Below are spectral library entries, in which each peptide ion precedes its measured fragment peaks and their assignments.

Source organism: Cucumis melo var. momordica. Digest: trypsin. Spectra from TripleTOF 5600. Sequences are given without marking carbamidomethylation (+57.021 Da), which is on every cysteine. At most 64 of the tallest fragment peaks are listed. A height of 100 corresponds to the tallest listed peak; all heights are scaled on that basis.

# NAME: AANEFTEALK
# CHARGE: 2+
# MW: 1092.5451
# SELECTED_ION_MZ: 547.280
{115.086, 11} "a2"
{129.102, 19} "y1-H2O"
{136.077, 17}
{143.081, 21} "b2"
{147.116, 21} "y1"
{173.127, 7}
{175.118, 6}
{226.104, 7}
{244.094, 16}
{257.128, 13} "b3"
{262.119, 7}
{331.241, 15}
{353.192, 6}
{374.200, 8}
{386.170, 10} "b4"
{444.205, 8}
{447.754, 15}
{493.204, 6}
{517.257, 9}
{529.262, 7}
{561.317, 34} "y5"
{603.281, 6}
{635.323, 7}
{637.286, 7}
{670.329, 9}
{692.293, 7}
{708.395, 61} "y6"
{749.390, 6}
{752.368, 7}
{819.409, 7} "y7-H2O"
{836.425, 11}
{837.434, 41} "y7"
{842.471, 7}
{892.448, 7}
{934.453, 17} "y8-NH3"
{935.429, 6}
{951.477, 11} "y8"
{951.482, 100}
{976.494, 4}
{1006.508, 6}
{1011.461, 6}
{1022.504, 12} "y9"
{1033.320, 2}
{1033.485, 6}
{1058.516, 4}
{1127.497, 2}
{1127.667, 2}
{1190.573, 2}
{1190.757, 2}
{1223.658, 2}
{1225.663, 2}
{1228.576, 2}
{1277.618, 4}
{1309.310, 2}
{1318.668, 2}
{1321.557, 2}
{1341.123, 2}
{1344.592, 2}
{1405.779, 2}
{1423.731, 2}
{1453.709, 2}
END
Reliability: 0.99

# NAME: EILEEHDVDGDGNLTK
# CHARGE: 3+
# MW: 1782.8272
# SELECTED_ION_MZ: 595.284
{102.057, 6} "a1"
{110.071, 14} "immonium H"
{120.081, 19}
{129.102, 13} "y1-H2O"
{130.088, 7} "y1-NH3"
{136.074, 7}
{147.113, 15} "y1"
{189.070, 6}
{197.129, 69}
{215.141, 99} "a2"
{216.137, 5}
{225.123, 12} "b2-H2O"
{230.127, 6}
{243.133, 28} "b2"
{248.160, 15} "y2"
{267.107, 8} "EH internal"
{338.207, 22} "b3-H2O"
{382.135, 7} "EHD internal"
{417.185, 6}
{419.763, 10}
{467.212, 8}
{481.224, 7}
{493.172, 5}
{511.180, 5} "EEHD internal"
{513.751, 24}
{532.307, 29} "y5"
{578.223, 6}
{582.252, 10}
{592.252, 7}
{610.247, 7}
{624.257, 21}
{647.338, 14} "y6"
{663.316, 5}
{674.361, 13}
{695.332, 5}
{704.353, 48} "y7"
{707.262, 7}
{723.335, 7}
{725.274, 10}
{762.356, 13} "y14-H2O++"
{773.437, 6}
{801.456, 8}
{819.385, 100} "y8"
{828.407, 5}
{838.345, 13}
{848.374, 19} "b7-H2O"
{902.460, 17}
{918.450, 15} "y9"
{947.442, 9} "b8-H2O"
{1010.409, 7}
{1033.475, 41} "y10"
{1058.574, 11}
{1170.535, 9} "y11"
{1170.543, 23}
{1181.475, 7}
{1281.572, 17} "y12-H2O"
{1294.566, 7}
{1299.575, 39} "y12"
{1392.602, 9}
{1410.607, 36} "y13-H2O"
{1428.618, 73} "y13"
{1524.689, 8} "y14-NH3"
{1541.703, 98} "y14"
{2151.104, 11}
END
Reliability: 0.99

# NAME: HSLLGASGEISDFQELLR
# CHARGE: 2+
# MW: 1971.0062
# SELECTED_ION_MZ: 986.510
{110.070, 12} "immonium H"
{137.021, 2}
{137.080, 2}
{157.115, 4}
{173.127, 4}
{179.040, 4}
{186.085, 4}
{225.095, 24} "b2"
{232.064, 4}
{271.164, 6}
{302.161, 6}
{320.181, 4}
{338.181, 22} "b3"
{380.167, 4}
{387.223, 8}
{391.215, 4}
{392.218, 4}
{435.208, 4}
{451.271, 14} "b4"
{464.224, 4}
{469.234, 4}
{480.290, 6}
{490.269, 6} "b5-H2O"
{524.008, 4}
{535.235, 6}
{579.334, 20} "b6"
{603.224, 4}
{604.290, 4}
{628.222, 4}
{644.346, 4}
{649.272, 4}
{666.364, 10} "b7"
{705.449, 4}
{714.382, 6}
{716.375, 6}
{805.456, 19} "y6"
{835.862, 6}
{852.426, 8} "b9"
{965.505, 6} "b10"
{996.426, 4}
{1007.521, 18} "y8"
{1091.197, 4}
{1120.625, 8}
{1134.456, 4}
{1156.556, 5}
{1167.546, 8} "b12"
{1191.587, 4}
{1249.630, 10} "y10"
{1306.645, 16} "y11"
{1308.696, 4}
{1349.702, 4}
{1355.510, 4}
{1357.686, 4}
{1368.566, 4}
{1375.668, 4} "y12-H2O"
{1393.682, 27} "y12"
{1437.603, 4}
{1447.536, 4}
{1449.691, 4}
{1464.748, 25} "y13"
{1465.558, 2}
{1477.724, 4}
{1954.014, 12}
{1972.012, 100} "parent"
END
Reliability: 0.99

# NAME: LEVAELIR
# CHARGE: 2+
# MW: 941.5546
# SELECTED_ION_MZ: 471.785
{102.059, 1}
{120.080, 4}
{143.119, 1}
{175.119, 2} "y1"
{197.131, 1}
{201.118, 3}
{215.139, 25} "a2"
{243.134, 43} "b2"
{272.161, 2}
{288.202, 2} "y2"
{314.174, 1} "AEL internal"
{342.203, 8} "b3"
{401.289, 5} "y3"
{530.330, 14} "y4"
{601.365, 44} "y5"
{654.348, 1}
{672.356, 1}
{700.436, 100} "y6"
{811.457, 3}
{829.477, 20} "y7"
END
Reliability: 0.99